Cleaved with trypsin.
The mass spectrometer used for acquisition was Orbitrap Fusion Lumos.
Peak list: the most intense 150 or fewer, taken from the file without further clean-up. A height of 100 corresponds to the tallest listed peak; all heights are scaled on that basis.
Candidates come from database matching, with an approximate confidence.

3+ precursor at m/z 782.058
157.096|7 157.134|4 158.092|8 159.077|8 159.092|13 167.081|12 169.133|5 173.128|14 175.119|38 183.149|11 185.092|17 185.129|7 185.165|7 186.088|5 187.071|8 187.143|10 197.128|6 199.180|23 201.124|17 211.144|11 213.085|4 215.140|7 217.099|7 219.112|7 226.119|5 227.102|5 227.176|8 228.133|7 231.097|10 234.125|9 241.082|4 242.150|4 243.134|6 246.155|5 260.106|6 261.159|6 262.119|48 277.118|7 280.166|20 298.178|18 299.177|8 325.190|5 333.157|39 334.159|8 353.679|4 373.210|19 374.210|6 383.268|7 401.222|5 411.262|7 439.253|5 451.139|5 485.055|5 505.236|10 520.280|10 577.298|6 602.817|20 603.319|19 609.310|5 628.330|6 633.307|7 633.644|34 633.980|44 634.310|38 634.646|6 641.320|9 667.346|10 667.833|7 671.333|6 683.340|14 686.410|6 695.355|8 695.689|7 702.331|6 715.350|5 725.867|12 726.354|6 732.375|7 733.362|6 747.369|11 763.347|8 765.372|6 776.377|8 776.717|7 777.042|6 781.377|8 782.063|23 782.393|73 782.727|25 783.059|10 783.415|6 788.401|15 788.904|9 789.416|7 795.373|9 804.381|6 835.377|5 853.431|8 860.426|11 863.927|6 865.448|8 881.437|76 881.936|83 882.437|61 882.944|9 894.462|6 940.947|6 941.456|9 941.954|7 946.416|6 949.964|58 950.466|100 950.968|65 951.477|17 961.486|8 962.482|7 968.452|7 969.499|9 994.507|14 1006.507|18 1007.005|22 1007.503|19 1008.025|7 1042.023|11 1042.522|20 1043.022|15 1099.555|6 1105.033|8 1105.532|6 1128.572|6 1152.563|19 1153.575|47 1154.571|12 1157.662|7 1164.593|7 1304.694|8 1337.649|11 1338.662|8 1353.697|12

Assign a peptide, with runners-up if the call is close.
FNALHGELEESRTLLEQSDR - 99%

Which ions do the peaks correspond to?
{"950.466": "y16^2 13C", "881.936": "y15^2 13C", "881.437": "y15^2", "950.968": "y16^2 13C2", "882.437": "y15^2 13C2", "949.964": "y16^2", "262.119": "b2", "333.157": "b3", "175.119": "y1", "1007.005": "y17^2 13C", "1042.522": "y18^2 13C", "602.817": "y10^2", "603.319": "y10^2 13C", "1007.503": "y17^2 13C2", "1006.507": "y17^2", "951.477": "y16^2 13C3", "788.401": "y13^2", "1043.022": "y18^2 13C2", "1042.023": "y18^2", "747.369": "y6", "505.236": "y4", "667.346": "y11^2", "788.904": "y13^2 13C", "234.125": "a2", "941.456": "y16-17^2", "882.944": "y15^2 13C3", "158.092": "y1-17", "776.377": "precursor-17^3", "334.159": "b3 13C", "961.486": "y8", "776.717": "precursor-17^3 13C", "941.954": "y16-17^2 13C", "962.482": "y8 13C"}